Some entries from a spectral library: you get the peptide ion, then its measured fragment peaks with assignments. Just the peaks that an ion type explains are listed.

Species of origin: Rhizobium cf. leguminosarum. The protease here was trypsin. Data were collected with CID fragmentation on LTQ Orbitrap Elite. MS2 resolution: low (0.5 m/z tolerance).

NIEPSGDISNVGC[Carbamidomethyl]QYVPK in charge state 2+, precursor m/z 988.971
ion 356.9: 0.09 = b3
ion 809.3: 0.05 = b8-NH3
ion 811.1: 1.00 = y15^2+
ion 851.2: 0.37 = y7
ion 852.2: 0.13 = y7 iso1
ion 875.2: 0.22 = y16^2+
ion 950.3: 0.06 = y8
ion 1064.3: 0.10 = y9
ion 1065.3: 0.06 = y9 iso1
ion 1109.4: 0.06 = b11-NH3
ion 1126.4: 0.19 = b11
ion 1127.3: 0.07 = b11 iso1
ion 1151.2: 0.21 = y10
ion 1264.5: 0.12 = y11
ion 1265.5: 0.08 = y11 iso1
ion 1471.3: 0.07 = b14
ion 1620.6: 0.37 = y15
ion 1621.5: 0.30 = y15 iso1
ion 1634.5: 0.05 = b15
ion 1716.5: 0.09 = b16-NH3
ion 1733.6: 0.35 = b16
ion 1734.5: 0.27 = b16 iso1
Estimated confidence: 99%

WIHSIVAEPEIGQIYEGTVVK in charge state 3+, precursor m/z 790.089
ion 503.2: 0.34 = y5
ion 581.8: 0.28 = b10^2+
ion 603.7: 0.25 = y11^2+
ion 632.3: 0.26 = y6
ion 638.3: 0.48 = b11^2+
ion 666.8: 0.23 = b12^2+
ion 716.8: 1.00 = y13^2+
ion 730.8: 0.71 = b13^2+
ion 736.4: 0.17 = b6
ion 778.4: 0.20 = y7-NH3 or b14-H2O^2+
ion 795.4: 0.78 = y7
ion 796.4: 0.36 = y7 iso1
ion 869.4: 0.26 = b15^2+
ion 908.5: 0.56 = y8
ion 909.4: 0.24 = y8 iso1
ion 933.9: 0.48 = b16^2+
ion 936.5: 0.80 = b8
ion 937.5: 0.43 = b8 iso1
ion 962.3: 0.24 = b17^2+
ion 1036.5: 0.22 = y9
ion 1093.6: 0.80 = y10
ion 1094.5: 0.46 = y10 iso1
ion 1112.0: 0.56 = b20^2+
ion 1162.6: 0.30 = b10
Estimated confidence: 99%

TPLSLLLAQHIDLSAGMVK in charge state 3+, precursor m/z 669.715
ion 312.0: 0.09 = b3
ion 494.1: 0.11 = b5-H2O
ion 512.1: 0.09 = b5
ion 535.7: 0.12 = y10^2+
ion 537.7: 0.20 = b10^2+
ion 603.9: 0.08 = y17^3+
ion 607.2: 0.08 = b6-H2O
ion 625.3: 0.15 = b6
ion 635.2: 0.56 = y12^2+
ion 636.2: 0.68 = y18^3+
ion 652.1: 0.25 = b12^2+
ion 691.8: 0.50 = y13^2+
ion 705.3: 0.11 = y7
ion 720.3: 0.09 = b7-H2O
ion 738.4: 0.11 = b7
ion 748.3: 0.57 = y14^2+
ion 804.8: 0.37 = y15^2+
ion 820.2: 0.32 = y8
ion 821.3: 0.10 = y8 iso1
ion 848.4: 1.00 = y16^2+
ion 904.9: 0.68 = y17^2+
ion 933.3: 0.12 = y9
Estimated confidence: 99%